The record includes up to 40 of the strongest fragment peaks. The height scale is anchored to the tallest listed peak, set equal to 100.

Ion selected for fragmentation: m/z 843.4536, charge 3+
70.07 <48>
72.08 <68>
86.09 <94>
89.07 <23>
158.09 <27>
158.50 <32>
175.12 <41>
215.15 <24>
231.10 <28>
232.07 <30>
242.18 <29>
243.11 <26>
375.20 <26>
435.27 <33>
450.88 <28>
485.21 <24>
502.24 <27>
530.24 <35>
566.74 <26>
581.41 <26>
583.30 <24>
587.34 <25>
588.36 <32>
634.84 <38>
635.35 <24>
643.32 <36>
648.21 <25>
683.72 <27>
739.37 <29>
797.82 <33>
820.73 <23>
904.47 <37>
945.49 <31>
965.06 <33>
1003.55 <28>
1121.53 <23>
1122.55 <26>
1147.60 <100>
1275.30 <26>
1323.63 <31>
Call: AC(+57.02)NALLLK(+43.01)VNQIGSVTESIEAVR (prob. 40%) or anything else (prob. 60%)
Observed mass: 2527.339 Da
Interpreted peaks:
* 72.08 = imm V
* 86.09 = imm L/I
* 158.09 = y1-NH3
* 175.12 = y1
* 231.10 = TE internal
* 232.07 = b2
* 243.11 = NQ internal
* 502.24 = a5
* 530.24 = b5
* 587.34 = y5
* 634.84 = b11(2+)
* 643.32 = b6
* 739.37 = b7-NH3
* 904.47 = y8
* 1003.55 = y9
* 1147.60 = y11

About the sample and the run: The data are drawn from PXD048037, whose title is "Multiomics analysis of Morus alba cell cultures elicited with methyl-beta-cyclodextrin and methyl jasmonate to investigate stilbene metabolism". The sample material stems from Morus alba. Experimental condition: material: suspension culture cells; extract: total protein, phenol extraction, tryptic digest. Cleavage enzyme: trypsin. Run on 6550 iFunnel Q-TOF LC/MS, fragmented with CID.